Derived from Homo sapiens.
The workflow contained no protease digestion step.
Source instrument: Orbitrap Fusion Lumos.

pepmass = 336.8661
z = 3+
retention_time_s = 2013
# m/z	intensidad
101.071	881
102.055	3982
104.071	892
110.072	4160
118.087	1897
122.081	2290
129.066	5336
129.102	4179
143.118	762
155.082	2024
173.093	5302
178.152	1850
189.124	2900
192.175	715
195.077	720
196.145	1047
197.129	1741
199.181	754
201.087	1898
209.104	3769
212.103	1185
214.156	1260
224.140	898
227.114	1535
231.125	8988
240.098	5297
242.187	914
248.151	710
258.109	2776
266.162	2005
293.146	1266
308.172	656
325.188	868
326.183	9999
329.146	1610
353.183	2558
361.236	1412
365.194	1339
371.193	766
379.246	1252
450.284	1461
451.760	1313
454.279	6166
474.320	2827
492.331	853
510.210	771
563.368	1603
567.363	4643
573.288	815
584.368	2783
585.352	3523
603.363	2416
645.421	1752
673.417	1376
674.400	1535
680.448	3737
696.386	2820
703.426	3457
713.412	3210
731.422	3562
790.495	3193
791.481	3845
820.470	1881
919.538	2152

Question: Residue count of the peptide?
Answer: 9 residues in total.

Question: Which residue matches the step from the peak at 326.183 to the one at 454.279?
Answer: Difference 128.096, in line with lysine (K) (residue mass 128.095).

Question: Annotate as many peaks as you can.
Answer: immonium Q 101.07, immonium E 102.06, immonium H 110.07, y1 118.09, a2 173.09, y2 189.12, b2 201.09, y3-H2O 308.17, y3 326.18, b3 329.15, internal-EQL-H2O 353.18, internal-EQL 371.19, internal-IKH 379.25, internal-IKHA 450.28, y4 454.28, internal-LIKH 492.33, y5 567.36, y6 680.45, y7-NH3 791.48, b7 820.47, y8-H2O 919.54

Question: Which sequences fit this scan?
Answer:
  AEQLIKHAV (confidence 0.99)

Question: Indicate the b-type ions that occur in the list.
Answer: b2, b3 and b7.

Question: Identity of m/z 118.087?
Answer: m/z 118.087 represents y1, namely the last residue (V), charge 1+.

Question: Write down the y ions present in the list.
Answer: y1, y2, y3, y4, y5 and y6.